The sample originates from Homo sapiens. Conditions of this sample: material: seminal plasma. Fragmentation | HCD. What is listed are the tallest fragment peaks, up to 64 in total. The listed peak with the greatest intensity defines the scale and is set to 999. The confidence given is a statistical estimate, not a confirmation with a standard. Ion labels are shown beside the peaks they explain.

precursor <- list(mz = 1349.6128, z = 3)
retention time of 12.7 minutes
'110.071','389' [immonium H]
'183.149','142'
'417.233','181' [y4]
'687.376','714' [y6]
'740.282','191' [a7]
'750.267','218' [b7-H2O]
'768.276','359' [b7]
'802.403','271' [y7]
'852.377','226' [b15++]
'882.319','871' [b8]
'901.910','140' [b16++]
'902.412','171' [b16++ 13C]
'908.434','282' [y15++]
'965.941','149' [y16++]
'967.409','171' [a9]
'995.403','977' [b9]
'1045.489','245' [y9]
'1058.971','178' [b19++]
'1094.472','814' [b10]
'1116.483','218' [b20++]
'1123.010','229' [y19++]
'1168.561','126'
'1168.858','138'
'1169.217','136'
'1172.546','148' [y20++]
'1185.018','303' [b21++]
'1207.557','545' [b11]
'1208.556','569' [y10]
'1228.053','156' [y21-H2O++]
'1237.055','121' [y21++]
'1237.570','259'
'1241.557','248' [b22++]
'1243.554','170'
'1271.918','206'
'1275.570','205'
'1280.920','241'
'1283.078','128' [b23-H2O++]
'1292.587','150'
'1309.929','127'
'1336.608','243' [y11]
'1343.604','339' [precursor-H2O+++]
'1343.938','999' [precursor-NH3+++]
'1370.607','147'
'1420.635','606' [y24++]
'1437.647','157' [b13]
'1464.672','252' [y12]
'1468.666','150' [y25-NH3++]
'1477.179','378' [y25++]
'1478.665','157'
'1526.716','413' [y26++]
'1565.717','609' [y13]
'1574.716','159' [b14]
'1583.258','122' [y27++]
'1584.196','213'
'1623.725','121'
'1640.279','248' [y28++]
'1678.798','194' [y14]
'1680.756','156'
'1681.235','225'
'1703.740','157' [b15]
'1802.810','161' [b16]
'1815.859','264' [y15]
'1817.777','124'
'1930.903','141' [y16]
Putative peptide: (pyro)-QESSESHNIVITEHEVAQDDHLTQQYNEDRNPIST
ID confidence: 99%
Monoisotopic mass: 4045.8162 Da
Share of listed intensity explained: 83%
Residues the ladder does not order: Q1-H7, T12-E13, A17-D19, N27-E28, R30-N31, P32-T35